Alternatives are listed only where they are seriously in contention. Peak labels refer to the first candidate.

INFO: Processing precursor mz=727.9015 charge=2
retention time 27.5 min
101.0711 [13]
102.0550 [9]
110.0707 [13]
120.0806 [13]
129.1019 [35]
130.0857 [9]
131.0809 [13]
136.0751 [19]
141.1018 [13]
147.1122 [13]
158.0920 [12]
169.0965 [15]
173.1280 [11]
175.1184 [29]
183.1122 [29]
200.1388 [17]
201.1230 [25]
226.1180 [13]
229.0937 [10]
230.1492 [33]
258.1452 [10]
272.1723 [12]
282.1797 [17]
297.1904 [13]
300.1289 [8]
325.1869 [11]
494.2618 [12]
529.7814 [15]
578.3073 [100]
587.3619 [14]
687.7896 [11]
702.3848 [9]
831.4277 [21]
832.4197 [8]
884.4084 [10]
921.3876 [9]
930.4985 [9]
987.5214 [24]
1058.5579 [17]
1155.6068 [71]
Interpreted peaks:
- 175.12: y1+
- 587.36: y5+
- 702.38: y6+
- 831.43: y7+
- 930.50: y8+
- 987.52: y9+
- 494.26: y9++
- 1058.56: y10+
- 529.78: y10++
- 1155.61: y11+
- 578.31: y11++
- 201.12: b2+
- 158.09: y1-NH3+
- 183.11: b2-H2O+
- 282.18: b3-H2O+
- 173.13: a2+
- 141.10: int PA-CO
- 169.10: int PA
- 226.12: int PAG
- 325.19: int VPAG
- 102.06: Imm-E
Peptide matches:
- VTVPAGVEDGNKLR | 0.99
Modifications: none
Chemical formula: C62H107N19O21
Monoisotopic mass: 1453.7889 Da
Intensity explained: 64%
Bonds covered: 9 of 13
Protein match: Molecular chaperone DnaJ (PTTT1_LOCUS7424, A0A8J9S3G5)
Organism: Phaeodactylum tricornutum

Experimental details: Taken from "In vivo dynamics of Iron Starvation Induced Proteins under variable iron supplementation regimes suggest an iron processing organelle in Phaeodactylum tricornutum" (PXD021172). Origin (species): Phaeodactylum tricornutum. The study follows the in vivo localisation of fluorescently tagged iron starvation induced proteins in the diatom Phaeodactylum tricornutum under different iron sources and iron status. A global proteomic analysis compared iron-deficient cells with iron-deficient cells exposed to the siderophore-analogue gallium-desferrichrome (Ga(III)-DFCH) to identify cellular responses to siderophores. Sample details: material: cells. Proteolysis was carried out with trypsin. Source instrument: Q Exactive Plus.